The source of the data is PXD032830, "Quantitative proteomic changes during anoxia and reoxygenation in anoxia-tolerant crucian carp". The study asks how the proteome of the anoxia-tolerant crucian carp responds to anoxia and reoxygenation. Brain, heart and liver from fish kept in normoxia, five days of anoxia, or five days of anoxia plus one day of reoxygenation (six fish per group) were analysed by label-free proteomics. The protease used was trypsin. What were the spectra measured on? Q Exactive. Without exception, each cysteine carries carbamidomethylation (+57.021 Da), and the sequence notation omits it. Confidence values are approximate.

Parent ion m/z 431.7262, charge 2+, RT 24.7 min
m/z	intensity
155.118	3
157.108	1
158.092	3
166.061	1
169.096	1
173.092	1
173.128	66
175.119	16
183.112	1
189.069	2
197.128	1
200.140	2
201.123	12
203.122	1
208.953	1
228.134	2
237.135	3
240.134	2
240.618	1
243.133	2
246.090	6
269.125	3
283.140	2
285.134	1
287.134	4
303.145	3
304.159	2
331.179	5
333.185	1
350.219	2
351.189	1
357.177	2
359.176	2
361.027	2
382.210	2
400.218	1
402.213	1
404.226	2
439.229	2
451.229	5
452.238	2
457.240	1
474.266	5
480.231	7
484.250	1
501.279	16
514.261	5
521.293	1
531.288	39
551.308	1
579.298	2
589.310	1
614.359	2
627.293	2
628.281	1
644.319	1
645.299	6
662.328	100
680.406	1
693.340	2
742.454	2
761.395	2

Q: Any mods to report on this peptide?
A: Modifications to report: none.

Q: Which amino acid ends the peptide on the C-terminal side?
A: That is arginine (R).

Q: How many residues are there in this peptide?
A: Peptide length = 8 residues.

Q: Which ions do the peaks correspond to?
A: 157.11 is y1-H2O, 158.09 is y1-NH3, 173.13 is a2, 175.12 is y1, 183.11 is b2-H2O, 189.07 is internal-MG, 201.12 is b2, 228.13 is internal-GGL, 243.13 is internal-LE, 246.09 is internal-MGG, 287.13 is y2-NH3, 304.16 is y2, 357.18 is internal-GGLE, 359.18 is internal-MGGL, 400.22 is y3-NH3, 457.24 is y4-NH3, 474.27 is y4, 514.26 is y5-NH3, 531.29 is y5, 644.32 is y6-H2O, 645.30 is y6-NH3, 662.33 is y6, 761.40 is y7

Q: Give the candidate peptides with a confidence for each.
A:
1. TVMGGLER 99%

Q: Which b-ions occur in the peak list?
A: b2.

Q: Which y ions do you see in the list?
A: y1, y2, y4, y5, y6 and y7.

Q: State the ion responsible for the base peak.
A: Assignment for m/z 662.328: y6, i.e. the last 6 residues (MGGLER), charge 1+.